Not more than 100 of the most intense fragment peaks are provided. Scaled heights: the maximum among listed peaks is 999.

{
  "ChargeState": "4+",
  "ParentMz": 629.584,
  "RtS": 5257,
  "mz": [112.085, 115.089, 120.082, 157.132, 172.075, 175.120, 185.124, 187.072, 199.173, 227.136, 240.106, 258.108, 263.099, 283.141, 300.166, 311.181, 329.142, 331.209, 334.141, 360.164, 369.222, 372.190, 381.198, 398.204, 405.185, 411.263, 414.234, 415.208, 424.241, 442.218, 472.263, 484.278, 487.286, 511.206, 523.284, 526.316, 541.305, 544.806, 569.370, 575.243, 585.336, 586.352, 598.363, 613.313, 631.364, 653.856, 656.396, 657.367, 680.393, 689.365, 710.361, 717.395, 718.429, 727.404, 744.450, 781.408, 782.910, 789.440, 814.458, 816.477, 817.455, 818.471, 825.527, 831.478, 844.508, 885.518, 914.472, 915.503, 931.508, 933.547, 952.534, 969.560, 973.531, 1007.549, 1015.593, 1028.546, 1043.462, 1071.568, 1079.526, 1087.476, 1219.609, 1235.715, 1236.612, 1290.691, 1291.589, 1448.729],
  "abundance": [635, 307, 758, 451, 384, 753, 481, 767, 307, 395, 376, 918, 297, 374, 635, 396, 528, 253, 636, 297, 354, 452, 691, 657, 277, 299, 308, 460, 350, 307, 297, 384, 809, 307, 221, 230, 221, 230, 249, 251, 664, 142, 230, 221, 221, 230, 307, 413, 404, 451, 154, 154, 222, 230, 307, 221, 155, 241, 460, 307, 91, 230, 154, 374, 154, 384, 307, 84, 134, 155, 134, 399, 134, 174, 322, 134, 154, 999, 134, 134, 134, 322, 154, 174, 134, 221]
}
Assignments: 175.120 [y1], 744.450 [y7], 831.478 [y8], 487.286 [y10^2], 653.856 [y13^2], 689.365 [y14^2], 484.278 [b5], 952.534 [b10], 472.263 [y4-NH3], 585.336 [y5-NH3], 656.396 [y6-NH3], 814.458 [y8-NH3], 1071.568 [y11-NH3], 258.108 [int. ADA], 334.141 [int. AFD], 120.082 [immonium F]
Shortlist:
* LLADALAGNIDAAAFDAASAAIASRR, probability 90%
Modifications: none; Elemental formula: C108H179N33O36; Theoretical neutral mass: 2514.3190 Da; Backbone bonds with an ion: 8 of 25; Precursor neutral mass: 2514.307 Da; Order taken from the database: L1-A5, L6-I10, D11-A12, A14-D16, A20-R25

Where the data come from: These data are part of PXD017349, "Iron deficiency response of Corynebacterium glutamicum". Source organism: Corynebacterium glutamicum ATCC 13032. Recorded for this sample: strain: ATCC 13032; genotype: wild type; material: cells; medium: glucose minimal medium; time: late exponential phase; treatment: regular iron; dose: 36 µM iron. Enzymatic digestion was performed using trypsin. Data were collected on TripleTOF 6600.